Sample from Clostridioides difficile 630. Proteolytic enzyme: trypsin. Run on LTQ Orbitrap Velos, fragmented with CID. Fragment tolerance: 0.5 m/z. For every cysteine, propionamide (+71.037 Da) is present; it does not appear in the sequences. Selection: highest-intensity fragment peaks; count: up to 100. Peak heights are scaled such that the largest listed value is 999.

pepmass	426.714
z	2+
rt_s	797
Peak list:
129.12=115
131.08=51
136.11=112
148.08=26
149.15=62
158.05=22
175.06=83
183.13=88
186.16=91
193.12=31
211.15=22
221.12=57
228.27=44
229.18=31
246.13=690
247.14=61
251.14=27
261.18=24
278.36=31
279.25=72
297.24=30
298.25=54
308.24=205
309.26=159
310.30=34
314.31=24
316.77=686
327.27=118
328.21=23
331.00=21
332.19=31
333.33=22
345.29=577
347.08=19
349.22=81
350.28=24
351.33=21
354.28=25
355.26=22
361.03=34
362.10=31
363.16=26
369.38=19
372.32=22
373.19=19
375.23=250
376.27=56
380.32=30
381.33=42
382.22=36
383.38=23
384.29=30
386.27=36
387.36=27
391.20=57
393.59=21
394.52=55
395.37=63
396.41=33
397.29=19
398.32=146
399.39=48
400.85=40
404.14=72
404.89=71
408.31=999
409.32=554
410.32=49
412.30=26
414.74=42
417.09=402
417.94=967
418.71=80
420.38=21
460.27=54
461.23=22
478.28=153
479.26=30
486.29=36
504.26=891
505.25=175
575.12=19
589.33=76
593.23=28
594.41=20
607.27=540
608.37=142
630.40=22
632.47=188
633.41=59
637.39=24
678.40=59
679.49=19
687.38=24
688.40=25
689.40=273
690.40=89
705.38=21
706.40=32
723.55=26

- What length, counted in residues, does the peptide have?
  Number of residues: 7.

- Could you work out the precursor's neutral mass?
  851.413 Da, from (m/z − 1.00728) × 2.

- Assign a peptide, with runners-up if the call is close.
  * YGKEEAR - 0.99

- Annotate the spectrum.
  175.06 y1; 193.12 a2; 221.12 b2; 246.13 y2; 316.77 y5(2+); 332.19 b3-NH3; 345.29 y6(2+); 349.22 b3; 350.28 b3 isotope; 375.23 y3; 376.27 y3 isotope; 417.94 parent-H2O(2+); 460.27 b4-H2O; 478.28 b4; 479.26 b4 isotope; 486.29 y4-H2O; 504.26 y4; 505.25 y4 isotope; 589.33 b5-H2O; 607.27 b5; 608.37 b5 isotope; 632.47 y5; 633.41 y5 isotope; 678.40 b6; 679.49 b6 isotope; 689.40 y6; 690.40 y6 isotope

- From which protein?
  Glucose-6-phosphate isomerase (pgi, Q180C9), residues 166 to 172.

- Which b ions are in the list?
  b2, b3, b4, b5 and b6.

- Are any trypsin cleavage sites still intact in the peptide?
  The enzyme failed to cut after K3, giving a count of 1.

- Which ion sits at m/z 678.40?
  m/z 678.40 represents b6, namely the first 6 residues (YGKEEA), charge 1+.